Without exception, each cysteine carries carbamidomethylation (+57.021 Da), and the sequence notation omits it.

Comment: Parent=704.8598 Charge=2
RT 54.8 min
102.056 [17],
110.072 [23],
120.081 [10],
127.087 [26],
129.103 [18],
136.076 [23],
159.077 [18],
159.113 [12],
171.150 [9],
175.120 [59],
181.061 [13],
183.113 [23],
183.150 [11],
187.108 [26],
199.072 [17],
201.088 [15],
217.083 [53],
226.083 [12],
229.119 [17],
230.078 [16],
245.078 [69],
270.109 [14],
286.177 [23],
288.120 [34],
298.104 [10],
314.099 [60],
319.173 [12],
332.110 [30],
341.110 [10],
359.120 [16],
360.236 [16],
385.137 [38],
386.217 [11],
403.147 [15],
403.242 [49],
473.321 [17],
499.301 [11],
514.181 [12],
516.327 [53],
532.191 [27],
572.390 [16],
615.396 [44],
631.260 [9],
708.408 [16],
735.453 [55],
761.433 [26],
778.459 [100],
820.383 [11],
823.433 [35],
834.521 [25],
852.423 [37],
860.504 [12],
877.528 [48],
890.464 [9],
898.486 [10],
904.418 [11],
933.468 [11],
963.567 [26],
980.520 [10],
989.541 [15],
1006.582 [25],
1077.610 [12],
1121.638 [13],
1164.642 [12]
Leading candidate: DESAEVYVIGK[Carbamyl]R
How sure: 90%
Elemental formula: C60H97N17O22
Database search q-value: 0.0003
Protein: Ribosomal RNA large subunit methyltransferase E (rlmE, Q6LZL8)
Residues: 191-202
Protein's organism: Methanococcus maripaludis
Neutral mass: 1407.705 Da
Residues the ladder does not order: D1-E2, G10-K11
Interpreted peaks: 102.056 imm(E), 136.076 imm(Y), 159.077 SA internal, 175.120 y1, 201.088 AE internal, 217.083 a2, 229.119 EV internal, 245.078 b2, 270.109 ESA-H2O internal, 288.120 ESA internal, 314.099 b3-H2O, 332.110 b3, 385.137 b4-H2O, 386.217 y3-NH3, 403.147 b4, 403.242 y3, 499.301 y4-NH3, 514.181 b5-H2O, 516.327 y4, 532.191 b5, 615.396 y5, 631.260 b6, 761.433 y6-NH3, 778.459 y6, 860.504 y7-NH3, 877.528 y7, 989.541 y8-NH3, 1077.610 y9, 1164.642 y10

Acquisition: The sample under study is from Methanococcus maripaludis. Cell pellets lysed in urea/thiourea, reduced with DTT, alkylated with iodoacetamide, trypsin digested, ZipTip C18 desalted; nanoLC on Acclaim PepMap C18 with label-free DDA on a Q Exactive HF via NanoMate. The sample: strain: JJ (DSM 2067); genome: CP026606; material: cells; medium: McSe medium. Digestion enzyme: trypsin. How were the ions fragmented? By HCD.